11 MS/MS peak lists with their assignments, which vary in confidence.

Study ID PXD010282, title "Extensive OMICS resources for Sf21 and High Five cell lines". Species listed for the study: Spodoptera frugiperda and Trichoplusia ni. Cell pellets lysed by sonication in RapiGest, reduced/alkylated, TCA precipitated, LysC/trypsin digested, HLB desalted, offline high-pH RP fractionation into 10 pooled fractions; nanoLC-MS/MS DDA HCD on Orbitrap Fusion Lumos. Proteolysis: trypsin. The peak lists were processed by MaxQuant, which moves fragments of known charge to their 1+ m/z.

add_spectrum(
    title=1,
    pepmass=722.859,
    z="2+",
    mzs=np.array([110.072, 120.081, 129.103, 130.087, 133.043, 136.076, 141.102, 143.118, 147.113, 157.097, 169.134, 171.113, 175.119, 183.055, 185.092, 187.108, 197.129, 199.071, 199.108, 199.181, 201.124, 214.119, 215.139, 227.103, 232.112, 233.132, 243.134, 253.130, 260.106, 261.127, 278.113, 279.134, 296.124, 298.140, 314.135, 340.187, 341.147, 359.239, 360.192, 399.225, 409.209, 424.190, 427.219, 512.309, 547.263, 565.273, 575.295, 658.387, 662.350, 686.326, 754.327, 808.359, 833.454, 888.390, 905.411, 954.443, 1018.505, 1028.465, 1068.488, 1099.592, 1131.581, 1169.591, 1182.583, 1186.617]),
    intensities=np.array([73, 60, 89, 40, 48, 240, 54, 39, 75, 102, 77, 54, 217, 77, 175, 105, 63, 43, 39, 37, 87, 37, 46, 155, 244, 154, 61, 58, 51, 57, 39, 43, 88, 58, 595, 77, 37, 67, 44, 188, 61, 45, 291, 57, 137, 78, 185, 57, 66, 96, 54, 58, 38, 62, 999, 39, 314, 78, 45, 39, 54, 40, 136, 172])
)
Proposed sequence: SPEIIPGGEW[+15.9949]TSR
Certainty: fair
Alternative assignments: none found
Fragment assignments:
ion	m/z
y8	905.41
b3	314.14
y9	1018.51
b4	427.22
y1	175.12
a4	399.23
b2	185.09
int(PE)	227.10
y4-H2O	547.26
a2	157.10
b3-H2O	296.12
y4	565.27
int(PEI)	340.19
y8-NH3	888.39
b4-H2O	409.21
int(EI)	243.13
y7	808.36
y10	1131.58
int(EI-CO)	215.14
int(PE-CO)	199.11
int(PGGE)	341.15

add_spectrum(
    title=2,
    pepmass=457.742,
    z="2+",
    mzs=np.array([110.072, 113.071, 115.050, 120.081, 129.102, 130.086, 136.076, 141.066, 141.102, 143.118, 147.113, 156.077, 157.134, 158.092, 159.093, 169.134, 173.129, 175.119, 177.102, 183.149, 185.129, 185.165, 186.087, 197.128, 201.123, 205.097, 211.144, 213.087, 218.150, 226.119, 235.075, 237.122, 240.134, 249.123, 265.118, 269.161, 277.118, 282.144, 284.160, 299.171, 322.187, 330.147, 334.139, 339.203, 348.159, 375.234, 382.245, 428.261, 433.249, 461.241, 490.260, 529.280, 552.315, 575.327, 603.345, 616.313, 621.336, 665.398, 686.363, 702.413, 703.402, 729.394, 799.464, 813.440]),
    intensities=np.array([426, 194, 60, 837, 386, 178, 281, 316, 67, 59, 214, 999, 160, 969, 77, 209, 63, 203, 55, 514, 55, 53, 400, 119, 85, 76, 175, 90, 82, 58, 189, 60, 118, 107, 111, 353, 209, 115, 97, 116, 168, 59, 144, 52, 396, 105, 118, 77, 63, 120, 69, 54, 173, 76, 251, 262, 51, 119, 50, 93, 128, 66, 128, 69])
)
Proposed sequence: NALSM[+15.9949]LLH
Certainty: firm
Alternative assignments: none found
Intensity explained: 40%
Cleavage: one end was not made by the enzyme
Fragment assignments:
ion	m/z
y1	156.08
a2	158.09
immonium H	110.07
b2	186.09
int(LSM[+15.9949])	348.16
y2	269.16
y5	616.31
y5-CH4SO	552.32
int(LSM[+15.9949]L)	461.24
y6-CH4SO	665.40
y3	382.25
b3	299.17
b3-NH3	282.14
y6	729.39
int(LSM[+15.9949]-H2O)	330.15
y4	529.28

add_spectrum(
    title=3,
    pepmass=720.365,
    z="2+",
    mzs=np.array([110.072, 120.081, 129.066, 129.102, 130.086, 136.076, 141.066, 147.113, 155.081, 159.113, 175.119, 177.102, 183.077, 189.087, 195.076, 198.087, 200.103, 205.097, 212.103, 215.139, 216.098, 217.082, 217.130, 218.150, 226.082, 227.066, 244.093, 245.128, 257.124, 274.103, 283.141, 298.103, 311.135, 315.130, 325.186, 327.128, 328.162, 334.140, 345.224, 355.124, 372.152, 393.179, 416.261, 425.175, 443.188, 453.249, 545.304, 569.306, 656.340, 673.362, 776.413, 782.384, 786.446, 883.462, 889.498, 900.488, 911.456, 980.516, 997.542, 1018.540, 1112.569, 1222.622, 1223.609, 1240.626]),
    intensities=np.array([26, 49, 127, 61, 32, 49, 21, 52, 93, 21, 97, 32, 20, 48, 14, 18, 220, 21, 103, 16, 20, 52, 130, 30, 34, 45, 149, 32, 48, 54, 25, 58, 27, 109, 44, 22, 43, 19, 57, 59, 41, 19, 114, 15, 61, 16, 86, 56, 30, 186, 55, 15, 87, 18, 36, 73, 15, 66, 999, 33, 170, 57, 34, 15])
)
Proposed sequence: AGAQDPNIQEAGIR
Certainty: firm
Alternative assignments: none found
Intensity explained: 70%
Cleavage: one end was not made by the enzyme
Fragment assignments:
ion	m/z
y9	997.54
b3	200.10
y6	673.36
y10	1112.57
int(QD)	244.09
b2	129.07
y4	416.26
int(AQD)	315.13
int(PN)	212.10
y1	175.12
y7	786.45
y5	545.30
y8	900.49
y9-NH3	980.52
b5	443.19
y3	345.22
y11-H2O	1222.62
int(GAQ)	257.12
int(PNI)	325.19
b4	328.16
int(GAQD)	372.15
y11-NH3	1223.61
y12(2+)	656.34
b4-NH3	311.14
int(DPN)	327.13
int(QD-CO)	216.10
y8-NH3	883.46
int(PNIQ)	453.25
b5-H2O	425.18
y11	1240.63

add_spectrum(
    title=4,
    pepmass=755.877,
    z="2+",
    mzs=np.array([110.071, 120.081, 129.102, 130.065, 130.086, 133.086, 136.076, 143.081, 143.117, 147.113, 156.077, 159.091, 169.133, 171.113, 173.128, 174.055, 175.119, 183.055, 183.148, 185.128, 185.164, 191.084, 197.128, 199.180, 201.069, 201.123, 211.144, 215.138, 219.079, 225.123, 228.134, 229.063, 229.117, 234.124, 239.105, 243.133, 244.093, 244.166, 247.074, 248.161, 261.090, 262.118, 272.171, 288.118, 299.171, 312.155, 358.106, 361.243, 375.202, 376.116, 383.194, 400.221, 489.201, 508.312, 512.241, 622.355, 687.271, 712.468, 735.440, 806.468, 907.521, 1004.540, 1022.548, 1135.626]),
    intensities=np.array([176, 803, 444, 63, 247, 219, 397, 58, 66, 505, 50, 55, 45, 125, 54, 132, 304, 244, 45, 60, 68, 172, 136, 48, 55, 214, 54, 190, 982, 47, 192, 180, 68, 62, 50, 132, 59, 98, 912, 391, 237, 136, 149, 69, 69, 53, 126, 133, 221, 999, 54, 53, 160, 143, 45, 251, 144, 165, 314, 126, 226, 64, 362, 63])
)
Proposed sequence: [+27.9949]-SMELDTAINFLTK
Certainty: good
Alternative assignments: none found
Intensity explained: 74%
Fragment assignments:
ion	m/z
b3	376.12
a2	219.08
b2	247.07
immonium F	120.08
y1	147.11
y1-H2O	129.10
y2	248.16
y9	1022.55
y6	735.44
y5	622.36
y1-NH3	130.09
int(ME)	261.09
y8	907.52
int(INF)	375.20
int(LD-CO)	201.12
int(IN)	228.13
int(LT)	215.14
b2-H2O	229.06
b4	489.20
y4	508.31
int(NF)	262.12
int(LT-H2O)	197.13
y3	361.24
int(EL)	243.13
y7	806.47
b3-H2O	358.11
int(DTA)	288.12
int(AIN)	299.17
int(LD)	229.12
y9-H2O	1004.54
y10	1135.63
int(NF-CO)	234.12
int(AI)	185.13
int(TAIN)	400.22
int(EL-H2O)	225.12

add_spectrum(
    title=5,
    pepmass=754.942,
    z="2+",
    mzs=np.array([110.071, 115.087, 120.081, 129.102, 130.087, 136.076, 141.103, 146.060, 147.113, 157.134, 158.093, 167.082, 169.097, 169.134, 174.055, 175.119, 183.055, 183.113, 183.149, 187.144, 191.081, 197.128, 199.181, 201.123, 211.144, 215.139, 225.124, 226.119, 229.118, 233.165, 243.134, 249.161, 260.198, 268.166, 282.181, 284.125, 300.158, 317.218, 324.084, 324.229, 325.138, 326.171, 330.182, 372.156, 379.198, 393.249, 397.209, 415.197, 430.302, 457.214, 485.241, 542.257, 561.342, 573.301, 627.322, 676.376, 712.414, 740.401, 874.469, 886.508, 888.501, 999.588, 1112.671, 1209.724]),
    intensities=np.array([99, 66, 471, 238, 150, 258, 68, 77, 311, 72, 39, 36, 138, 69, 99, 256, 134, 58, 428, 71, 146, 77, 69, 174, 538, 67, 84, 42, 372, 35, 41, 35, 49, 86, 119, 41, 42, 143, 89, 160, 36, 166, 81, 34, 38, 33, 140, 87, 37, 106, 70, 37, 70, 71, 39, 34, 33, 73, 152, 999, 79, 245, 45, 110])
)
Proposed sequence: LDAPLLPLDMIGIK
Certainty: firm
Alternative assignments: none found
Intensity explained: 45%
Cleavage: one end was not made by the enzyme
Fragment assignments:
ion	m/z
y8	886.51
b2	229.12
y1	147.11
y9	999.59
y1-H2O	129.10
a2	201.12
int(PLD)	326.17
int(PLL)	324.23
y1-NH3	130.09
y3	317.22
b4	397.21
int(APL)	282.18
y11	1209.72
int(PLDM)	457.21
y5	561.34
y2	260.20
y10	1112.67
b3	300.16
int(DAP)	284.13
b4-H2O	379.20
y4	430.30
y6	676.38

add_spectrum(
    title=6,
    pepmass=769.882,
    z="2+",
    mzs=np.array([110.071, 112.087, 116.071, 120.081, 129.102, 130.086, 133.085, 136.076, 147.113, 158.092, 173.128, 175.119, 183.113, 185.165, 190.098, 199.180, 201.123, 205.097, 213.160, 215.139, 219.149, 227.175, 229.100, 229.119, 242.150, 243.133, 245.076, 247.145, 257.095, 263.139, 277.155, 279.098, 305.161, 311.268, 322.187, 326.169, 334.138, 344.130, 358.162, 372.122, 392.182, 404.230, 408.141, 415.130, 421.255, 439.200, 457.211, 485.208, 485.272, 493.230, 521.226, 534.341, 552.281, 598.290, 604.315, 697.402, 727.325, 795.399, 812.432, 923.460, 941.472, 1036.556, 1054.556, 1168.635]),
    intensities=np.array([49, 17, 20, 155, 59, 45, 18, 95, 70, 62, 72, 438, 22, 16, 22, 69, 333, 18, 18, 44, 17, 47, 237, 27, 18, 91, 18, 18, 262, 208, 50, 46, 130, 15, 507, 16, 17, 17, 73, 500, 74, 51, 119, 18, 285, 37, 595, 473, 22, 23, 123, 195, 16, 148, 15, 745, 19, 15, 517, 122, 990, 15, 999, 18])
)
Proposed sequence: C[+39.9949]LDILEDYLVFR
Certainty: fair
Alternative assignments: none found
Fragment assignments:
ion	m/z
y8	1054.56
y7	941.47
y5	697.40
a4	457.21
y6	812.43
y2	322.19
b3	372.12
b4	485.21
y1	175.12
int(LD-CO)	201.12
y3	421.26
b2	257.10
a2	229.10
y4	534.34
immonium F	120.08
b5	598.29
y2-NH3	305.16
int(LEDY)	521.23
y7-H2O	923.46
int(EDY)	408.14
immonium Y	136.08
int(LE)	243.13
int(DYL)	392.18
int(LED)	358.16
int(IL-CO)	199.18
y1-NH3	158.09
y3-NH3	404.23
int(YL)	277.16
int(IL)	227.18
int(DY)	279.10
int(LE-CO)	215.14
int(LD)	229.12
int(ED)	245.08
int(VF)	247.15
int(LV)	213.16
immonium R-NH3	112.09
int(VF-CO)	219.15
a3	344.13
int(LV-CO)	185.17
y6-NH3	795.40

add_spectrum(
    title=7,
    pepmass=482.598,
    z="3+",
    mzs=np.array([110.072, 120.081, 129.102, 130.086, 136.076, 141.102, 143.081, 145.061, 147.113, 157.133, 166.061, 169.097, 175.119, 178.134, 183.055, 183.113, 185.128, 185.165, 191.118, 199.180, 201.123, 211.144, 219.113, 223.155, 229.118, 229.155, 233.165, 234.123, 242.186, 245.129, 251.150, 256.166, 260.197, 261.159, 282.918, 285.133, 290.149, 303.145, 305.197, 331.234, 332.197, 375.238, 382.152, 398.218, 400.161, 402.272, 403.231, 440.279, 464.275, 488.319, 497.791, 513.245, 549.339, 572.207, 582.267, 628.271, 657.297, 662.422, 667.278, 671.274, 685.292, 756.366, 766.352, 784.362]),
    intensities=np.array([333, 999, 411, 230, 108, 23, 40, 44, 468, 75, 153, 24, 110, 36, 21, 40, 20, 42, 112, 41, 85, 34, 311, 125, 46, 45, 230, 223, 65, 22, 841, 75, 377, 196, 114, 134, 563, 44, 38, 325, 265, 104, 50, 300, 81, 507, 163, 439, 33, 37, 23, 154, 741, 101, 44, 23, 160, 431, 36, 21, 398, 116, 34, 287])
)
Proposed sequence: LHFDN[+0.9840]GVLFAALK
Certainty: firm
Alternative assignments: none found
Intensity explained: 82%
Fragment assignments:
ion	m/z
immonium F	120.08
b2	251.15
y5	549.34
int(FAA)	290.15
y4	402.27
y1	147.11
y6	662.42
y1-H2O	129.10
b6	685.29
y2	260.20
immonium H	110.07
y3	331.23
int(FA)	219.11
b3	398.22
b7	784.36
int(LFA)	332.20
int(LF-CO)	233.17
y1-NH3	130.09
int(LF)	261.16
int(LFAA)	403.23
a6	657.30
b4	513.25
int(HF)	285.13
a2	223.16
a7	756.37
int(FA-CO)	191.12
int(HFD)	400.16
int(AAL)	256.17
int(AL-CO)	157.13
y2-H2O	242.19
int(AA)	143.08
b6-H2O	667.28
b7-H2O	766.35
b5	628.27
int(AL)	185.13

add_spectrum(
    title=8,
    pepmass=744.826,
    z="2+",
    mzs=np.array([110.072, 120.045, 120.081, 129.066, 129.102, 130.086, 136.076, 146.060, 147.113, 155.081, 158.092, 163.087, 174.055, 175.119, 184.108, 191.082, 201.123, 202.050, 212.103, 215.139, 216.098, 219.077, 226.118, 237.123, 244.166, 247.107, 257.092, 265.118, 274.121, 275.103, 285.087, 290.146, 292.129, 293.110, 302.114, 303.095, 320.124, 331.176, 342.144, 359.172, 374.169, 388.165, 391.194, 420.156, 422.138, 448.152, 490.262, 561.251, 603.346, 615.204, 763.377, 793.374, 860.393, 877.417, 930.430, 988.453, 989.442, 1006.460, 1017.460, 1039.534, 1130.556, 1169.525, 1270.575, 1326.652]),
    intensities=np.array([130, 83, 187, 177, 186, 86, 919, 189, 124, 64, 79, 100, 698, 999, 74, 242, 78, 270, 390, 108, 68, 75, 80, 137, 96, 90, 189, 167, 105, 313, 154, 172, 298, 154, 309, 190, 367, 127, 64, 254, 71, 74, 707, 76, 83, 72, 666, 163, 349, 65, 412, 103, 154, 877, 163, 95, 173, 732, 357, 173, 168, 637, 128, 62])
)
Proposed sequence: W[+31.9898]TYENC[+57.0215]IVTDR
Certainty: good
Alternative assignments: none found
Intensity explained: 60%
Fragment assignments:
ion	m/z
y1	175.12
immonium Y	136.08
y7	877.42
y8	1006.46
y3	391.19
y4	490.26
y9	1169.53
y6	763.38
b2	320.12
y5	603.35
b2-H2O	302.11
a2	292.13
a1	191.08
y8-NH3	989.44
y2	290.15
int(TY)	265.12
y7-NH3	860.39
int(TY-CO)	237.12
y10	1270.58
int(C[+57.0215]I)	274.12
y8-H2O	988.45
int(TY-H2O)	247.11
y1-NH3	158.09
int(VT)	201.12
int(NC[+57.0215]I)	388.17
y3-NH3	374.17

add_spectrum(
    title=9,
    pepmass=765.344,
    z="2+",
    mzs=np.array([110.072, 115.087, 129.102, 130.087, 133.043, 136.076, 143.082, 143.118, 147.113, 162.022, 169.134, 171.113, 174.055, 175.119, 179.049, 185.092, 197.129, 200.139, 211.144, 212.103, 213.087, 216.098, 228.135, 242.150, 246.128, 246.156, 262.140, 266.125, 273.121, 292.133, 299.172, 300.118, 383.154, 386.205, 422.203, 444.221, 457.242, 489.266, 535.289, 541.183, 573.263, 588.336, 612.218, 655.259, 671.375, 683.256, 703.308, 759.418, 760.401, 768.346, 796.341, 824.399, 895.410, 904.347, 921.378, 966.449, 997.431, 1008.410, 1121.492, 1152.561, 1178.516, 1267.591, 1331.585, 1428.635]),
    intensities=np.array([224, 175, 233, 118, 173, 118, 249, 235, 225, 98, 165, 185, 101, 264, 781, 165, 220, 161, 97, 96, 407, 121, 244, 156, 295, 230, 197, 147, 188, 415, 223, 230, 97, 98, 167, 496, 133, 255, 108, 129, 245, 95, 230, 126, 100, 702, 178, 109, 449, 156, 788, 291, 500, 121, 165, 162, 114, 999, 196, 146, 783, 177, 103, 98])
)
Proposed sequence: AGHC[+57.0215]DAAIVAGTNLC[+57.0215]
Certainty: firm
Alternative assignments: none found
Intensity explained: 33%
Cleavage: one end was not made by the enzyme
Fragment assignments:
ion	m/z
b8	796.34
y1	179.05
b7	683.26
b9	895.41
y2	292.13
int(VAG)	228.14
b6	612.22
immonium H	110.07
int(GTN)	273.12
immonium C(cam)	133.04
b10	966.45
a8	768.35
b3	266.13
b5	541.18
a7	655.26
int(GTNL)	386.21

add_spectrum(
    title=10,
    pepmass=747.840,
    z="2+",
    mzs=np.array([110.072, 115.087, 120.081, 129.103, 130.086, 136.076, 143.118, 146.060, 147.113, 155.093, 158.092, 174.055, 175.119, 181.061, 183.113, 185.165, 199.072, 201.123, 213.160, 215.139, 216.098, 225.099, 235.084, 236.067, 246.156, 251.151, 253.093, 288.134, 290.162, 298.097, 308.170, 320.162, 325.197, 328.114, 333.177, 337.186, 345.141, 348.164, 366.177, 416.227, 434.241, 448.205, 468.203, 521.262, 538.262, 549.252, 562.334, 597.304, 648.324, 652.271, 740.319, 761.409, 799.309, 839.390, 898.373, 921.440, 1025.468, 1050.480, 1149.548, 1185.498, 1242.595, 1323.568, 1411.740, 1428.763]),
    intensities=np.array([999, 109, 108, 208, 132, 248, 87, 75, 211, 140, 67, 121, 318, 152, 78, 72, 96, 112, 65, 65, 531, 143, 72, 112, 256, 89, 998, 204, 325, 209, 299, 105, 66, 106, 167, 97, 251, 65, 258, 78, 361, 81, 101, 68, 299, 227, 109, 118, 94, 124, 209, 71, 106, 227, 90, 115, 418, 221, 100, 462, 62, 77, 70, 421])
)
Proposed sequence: DHLGNDM[+15.9949]VYPW[+3.9949]K
Certainty: good
Alternative assignments: none found
Intensity explained: 39%
Fragment assignments:
ion	m/z
immonium H	110.07
b2	253.09
y3	434.24
int(HLG)	308.17
b3	366.18
immonium Y	136.08
y1	147.11
y1-H2O	129.10
a2	225.10
y1-NH3	130.09
b6	652.27
y4	597.30
b7	799.31
y2-NH3	320.16
y2	337.19
b8	898.37
y3-H2O	416.23
b2-H2O	235.08
b3-H2O	348.16
y10	1242.60

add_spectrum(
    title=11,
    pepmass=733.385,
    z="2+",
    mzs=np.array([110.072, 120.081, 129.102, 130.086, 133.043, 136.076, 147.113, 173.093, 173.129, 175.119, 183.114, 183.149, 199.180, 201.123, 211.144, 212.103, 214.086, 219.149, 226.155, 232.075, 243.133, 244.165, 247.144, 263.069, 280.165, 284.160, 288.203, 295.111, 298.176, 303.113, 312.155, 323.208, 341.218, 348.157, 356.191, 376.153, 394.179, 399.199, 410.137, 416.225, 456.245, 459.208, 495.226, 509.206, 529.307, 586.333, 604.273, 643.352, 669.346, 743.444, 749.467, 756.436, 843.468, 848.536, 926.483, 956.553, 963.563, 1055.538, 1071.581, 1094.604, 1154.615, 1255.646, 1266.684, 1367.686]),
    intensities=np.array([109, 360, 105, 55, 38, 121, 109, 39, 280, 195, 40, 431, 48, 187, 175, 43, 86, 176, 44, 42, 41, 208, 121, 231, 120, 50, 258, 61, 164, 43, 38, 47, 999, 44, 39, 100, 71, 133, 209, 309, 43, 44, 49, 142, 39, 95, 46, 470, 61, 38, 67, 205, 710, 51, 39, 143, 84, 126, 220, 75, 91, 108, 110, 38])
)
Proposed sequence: VFM[+15.9949]DISIGGLPSGR isolated at M+1
Certainty: good
Alternative assignments: none found
Intensity explained: 56%
Fragment assignments:
ion	m/z
int(IGGL)	341.22
y9	843.47
y7	643.35
immonium F	120.08
y4	416.23
y11	1071.58
int(FM[+15.9949]D)	410.14
y8	756.44
y1	175.12
a2	219.15
int(LPS)	298.18
y10	956.55
b4	509.21
y4-NH3	399.20
b2	247.14
int(LPS-H2O)	280.17
int(M[+15.9949]DI)	376.15
y6	586.33
y12-CH4SO	1154.62
b3	394.18
y5	529.31